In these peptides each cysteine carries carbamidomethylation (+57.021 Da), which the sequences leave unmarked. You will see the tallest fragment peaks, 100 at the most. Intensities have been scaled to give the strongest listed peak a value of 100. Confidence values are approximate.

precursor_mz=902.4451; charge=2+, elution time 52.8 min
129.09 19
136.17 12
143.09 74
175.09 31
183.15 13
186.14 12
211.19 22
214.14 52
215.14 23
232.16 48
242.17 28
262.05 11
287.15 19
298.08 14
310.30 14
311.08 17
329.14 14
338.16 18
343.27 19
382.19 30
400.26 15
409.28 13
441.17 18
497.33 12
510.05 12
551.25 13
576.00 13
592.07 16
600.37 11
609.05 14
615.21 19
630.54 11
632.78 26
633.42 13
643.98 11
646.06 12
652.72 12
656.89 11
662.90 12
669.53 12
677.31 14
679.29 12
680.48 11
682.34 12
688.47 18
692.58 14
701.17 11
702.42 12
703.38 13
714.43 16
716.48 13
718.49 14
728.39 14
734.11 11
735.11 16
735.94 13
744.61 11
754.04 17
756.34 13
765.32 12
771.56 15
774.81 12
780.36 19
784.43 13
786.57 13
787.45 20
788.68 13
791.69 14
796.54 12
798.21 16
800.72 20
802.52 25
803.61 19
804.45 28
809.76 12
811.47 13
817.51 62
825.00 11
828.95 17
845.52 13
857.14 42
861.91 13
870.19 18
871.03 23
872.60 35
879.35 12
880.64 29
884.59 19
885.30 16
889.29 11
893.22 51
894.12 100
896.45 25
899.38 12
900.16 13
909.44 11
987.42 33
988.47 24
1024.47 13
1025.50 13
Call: HCAVFRTDELLTEGR
ID confidence: near certain, 98%
Mods: only the fixed ones
Elemental formula: C76H122N24O25S
Theoretical neutral mass: 1802.8734 Da
Mass error: +1.3 ppm
Intensity explained: 21%
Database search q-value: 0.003
Neutral mass: 1802.876 Da
Peaks accounted for: 175.09 y1, 214.14 y2-H2O, 232.16 y2, 298.08 b2, 615.21 b5, 688.47 y6, 754.04 y13^2+, 817.51 y7, 872.60 b7, 893.22 precursor-H2O^2+, 987.42 b8, 988.47 b8 isotope

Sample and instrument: The study covers Rhizobium sp. Leaf68 and Sphingomonas sp. Leaf257. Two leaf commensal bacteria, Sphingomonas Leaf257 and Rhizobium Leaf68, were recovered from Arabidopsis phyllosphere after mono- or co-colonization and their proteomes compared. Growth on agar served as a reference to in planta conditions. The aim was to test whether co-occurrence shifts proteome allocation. Cell pellets lysed in urea with sonication, reduced, alkylated, trypsin digested, C18 desalted; analysed by nanoUPLC on Orbitrap Fusion Tribrid, 3% ACN/0.1% FA resolubilization. Enzymatic digestion was performed using trypsin. MS2 spectra: HCD, acquired on Orbitrap Fusion. MS2 resolution: low (0.5 m/z tolerance).